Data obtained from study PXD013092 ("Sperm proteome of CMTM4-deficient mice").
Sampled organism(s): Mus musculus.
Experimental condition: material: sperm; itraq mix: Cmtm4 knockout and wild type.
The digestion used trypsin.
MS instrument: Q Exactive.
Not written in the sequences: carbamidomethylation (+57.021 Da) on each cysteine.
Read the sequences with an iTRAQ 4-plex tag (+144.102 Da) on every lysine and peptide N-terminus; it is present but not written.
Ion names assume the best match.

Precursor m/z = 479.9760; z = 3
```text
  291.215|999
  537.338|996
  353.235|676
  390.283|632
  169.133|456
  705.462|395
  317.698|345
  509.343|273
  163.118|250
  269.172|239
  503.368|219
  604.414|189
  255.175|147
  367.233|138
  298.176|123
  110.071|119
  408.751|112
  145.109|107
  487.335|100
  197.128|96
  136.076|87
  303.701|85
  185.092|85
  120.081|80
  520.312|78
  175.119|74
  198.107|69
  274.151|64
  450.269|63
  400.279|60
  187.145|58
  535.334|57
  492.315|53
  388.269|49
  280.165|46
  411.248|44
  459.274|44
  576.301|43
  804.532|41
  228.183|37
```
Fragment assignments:
110.071 → Imm-H
145.109 → cleaved tag
169.133 → internal-PV-28
197.128 → internal-PV
269.172 → b3^2
280.165 → internal-PVT-18
291.215 → y1
298.176 → internal-PVT
317.698 → b4^2
353.235 → y5^2
367.233 → b5^2
390.283 → y2
400.279 → b2
408.751 → b6-18^2
459.274 → b7-18^2
503.368 → y3
509.343 → a3
520.312 → b3-17
537.338 → b3
604.414 → y4
705.462 → y5
804.532 → y6
Call: RVHPVTTLVK
Confidence: very strong
PTMs: only the fixed ones
Theoretical neutral mass: 1436.9071 Da
Explained intensity: 82%
Cleavages seen: 8 of 9
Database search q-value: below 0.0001
Source protein: L-lactate dehydrogenase C chain (Ldhc, P00342)
Residues: 269-278